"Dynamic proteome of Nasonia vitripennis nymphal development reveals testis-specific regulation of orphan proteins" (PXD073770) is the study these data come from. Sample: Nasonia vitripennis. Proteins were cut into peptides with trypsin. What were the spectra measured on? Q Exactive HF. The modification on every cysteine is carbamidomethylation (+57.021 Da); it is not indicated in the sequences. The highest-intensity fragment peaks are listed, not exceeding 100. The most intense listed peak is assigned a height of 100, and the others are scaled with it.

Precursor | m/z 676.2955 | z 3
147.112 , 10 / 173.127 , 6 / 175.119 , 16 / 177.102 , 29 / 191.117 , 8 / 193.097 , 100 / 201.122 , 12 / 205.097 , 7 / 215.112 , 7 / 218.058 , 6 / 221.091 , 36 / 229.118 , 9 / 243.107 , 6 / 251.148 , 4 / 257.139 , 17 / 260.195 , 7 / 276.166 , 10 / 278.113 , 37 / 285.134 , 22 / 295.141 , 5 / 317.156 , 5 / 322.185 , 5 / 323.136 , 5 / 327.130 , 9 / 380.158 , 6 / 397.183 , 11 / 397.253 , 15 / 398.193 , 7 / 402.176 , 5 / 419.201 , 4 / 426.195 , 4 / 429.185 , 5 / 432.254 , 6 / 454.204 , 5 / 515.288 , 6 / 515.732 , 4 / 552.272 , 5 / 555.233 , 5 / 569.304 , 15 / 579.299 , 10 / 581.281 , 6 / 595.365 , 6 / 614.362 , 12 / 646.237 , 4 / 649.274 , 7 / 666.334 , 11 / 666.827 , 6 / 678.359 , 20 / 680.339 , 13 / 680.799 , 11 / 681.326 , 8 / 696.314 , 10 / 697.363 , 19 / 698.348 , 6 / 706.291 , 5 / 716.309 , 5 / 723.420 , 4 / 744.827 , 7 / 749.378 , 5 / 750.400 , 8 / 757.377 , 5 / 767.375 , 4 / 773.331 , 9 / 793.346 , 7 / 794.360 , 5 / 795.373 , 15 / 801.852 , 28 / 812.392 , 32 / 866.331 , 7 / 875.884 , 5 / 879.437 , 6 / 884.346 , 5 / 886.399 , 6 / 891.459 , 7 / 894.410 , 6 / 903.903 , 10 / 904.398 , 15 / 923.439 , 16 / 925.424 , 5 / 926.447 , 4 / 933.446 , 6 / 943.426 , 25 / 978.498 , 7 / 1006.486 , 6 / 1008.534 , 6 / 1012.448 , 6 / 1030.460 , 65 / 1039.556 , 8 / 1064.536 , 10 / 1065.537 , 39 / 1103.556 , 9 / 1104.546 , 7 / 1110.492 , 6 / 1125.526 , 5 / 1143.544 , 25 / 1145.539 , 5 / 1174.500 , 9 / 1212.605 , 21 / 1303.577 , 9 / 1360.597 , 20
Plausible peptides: {"GYGFGGGAGCLSMDQGDHLK": "99%"}
Mods: only the fixed ones
Precursor error: -1.3 ppm
Matched intensity: 57%
Bonds covered: 17 of 19
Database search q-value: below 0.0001
Neutral mass: 2025.865 Da
Order taken from the database: G1-Y2, G16-D17
Identified fragments: 147.112 y1, 260.195 y2, 397.253 y3, 569.304 y5, 697.363 y6, 812.392 y7, 943.426 y8, 1030.460 y9, 515.732 y9++, 1143.544 y10, 1303.577 y11, 1360.597 y12, 680.799 y12++, 716.309 y13++, 744.827 y14++, 773.331 y15++, 801.852 y16++, 903.903 y18++, 221.091 b2, 278.113 b3, 884.346 b10, 552.272 y5-NH3, 680.339 y6-NH3, 795.373 y7-NH3, 925.424 y8-H2O, 1012.448 y9-H2O, 1125.526 y10-H2O, 793.346 y16-NH3++, 649.274 b8-H2O, 706.291 b9-H2O, 866.331 b10-H2O, 193.097 a2, 173.127 internal LS-CO, 177.102 internal GF-CO, 201.122 internal LS, 205.097 internal GF, 218.058 internal GC, 243.107 internal GGGA, 251.148 internal HL, 904.398 y18++ M+1